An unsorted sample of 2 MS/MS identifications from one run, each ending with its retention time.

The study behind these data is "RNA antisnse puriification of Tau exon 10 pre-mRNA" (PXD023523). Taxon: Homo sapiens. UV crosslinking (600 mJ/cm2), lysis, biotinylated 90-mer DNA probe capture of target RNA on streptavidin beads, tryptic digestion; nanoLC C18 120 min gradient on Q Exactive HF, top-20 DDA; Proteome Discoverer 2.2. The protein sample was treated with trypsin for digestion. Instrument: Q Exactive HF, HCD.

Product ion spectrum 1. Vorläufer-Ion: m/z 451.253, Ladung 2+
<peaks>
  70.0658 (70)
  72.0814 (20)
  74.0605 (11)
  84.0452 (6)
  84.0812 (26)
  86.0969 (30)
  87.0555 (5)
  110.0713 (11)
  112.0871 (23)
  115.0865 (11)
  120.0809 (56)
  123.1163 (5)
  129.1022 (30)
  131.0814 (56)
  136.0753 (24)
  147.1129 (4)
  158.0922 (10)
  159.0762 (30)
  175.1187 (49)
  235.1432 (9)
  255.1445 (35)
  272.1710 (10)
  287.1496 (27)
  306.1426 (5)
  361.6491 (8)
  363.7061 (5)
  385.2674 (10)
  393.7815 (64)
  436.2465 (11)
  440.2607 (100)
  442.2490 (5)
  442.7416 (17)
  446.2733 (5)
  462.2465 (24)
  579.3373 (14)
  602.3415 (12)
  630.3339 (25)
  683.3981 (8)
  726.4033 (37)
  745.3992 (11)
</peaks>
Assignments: 175.1187: y1 +R; 272.1710: y2 +P; 440.2607: y4 +PA; 159.0762: b2 +SA; 306.1426: b3 +F; 462.2465: b4 +R; 630.3339: b6 +PA; 158.0922: y1-17; 255.1445: y2-17; 579.3373: y5-17; 726.4033: y6-17; 363.7061: y6-17^2+; 131.0814: a2; 602.3415: a6; 442.2490: precursor-18^2+; 442.7416: precursor-17^2+; 70.0658: imm P; 112.0871: imm R-17; 120.0809: imm F
Possible peptides:
1) SAFRPAPR [high]
RT (min): 45.9

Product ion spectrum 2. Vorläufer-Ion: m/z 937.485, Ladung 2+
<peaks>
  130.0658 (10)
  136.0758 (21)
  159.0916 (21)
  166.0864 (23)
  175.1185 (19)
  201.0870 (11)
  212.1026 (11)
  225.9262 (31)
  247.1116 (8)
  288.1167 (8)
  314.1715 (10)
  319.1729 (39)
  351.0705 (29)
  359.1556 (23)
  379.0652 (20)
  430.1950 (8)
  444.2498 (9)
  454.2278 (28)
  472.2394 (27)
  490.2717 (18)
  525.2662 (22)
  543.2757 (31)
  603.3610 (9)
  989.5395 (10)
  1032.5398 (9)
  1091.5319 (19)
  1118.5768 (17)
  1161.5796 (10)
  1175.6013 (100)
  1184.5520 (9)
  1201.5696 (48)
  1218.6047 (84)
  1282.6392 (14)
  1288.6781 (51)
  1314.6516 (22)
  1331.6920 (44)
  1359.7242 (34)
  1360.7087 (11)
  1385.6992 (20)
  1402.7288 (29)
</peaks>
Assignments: 175.1185: y1 +R; 319.1729: y3 +SG; 490.2717: y4 +K(+43.01); 603.3610: y5 +L; 1032.5398: y9; 1161.5796: y10 +E; 1218.6047: y11 +G; 1331.6920: y12 +L; 1402.7288: y13 +A; 359.1556: b4; 472.2394: b5 +L; 543.2757: b6 +A; 1201.5696: y11-17; 1314.6516: y12-17; 1385.6992: y13-17; 212.1026: b3-18; 454.2278: b5-18; 525.2662: b6-18; 201.0870: internal AE; 288.1167: internal SAE; 314.1715: internal AEL; 430.1950: internal NSEV
Possible peptides:
1) ASAELALGENSEVLK(+43.01)SGR [fairly high]
RT (min): 84.8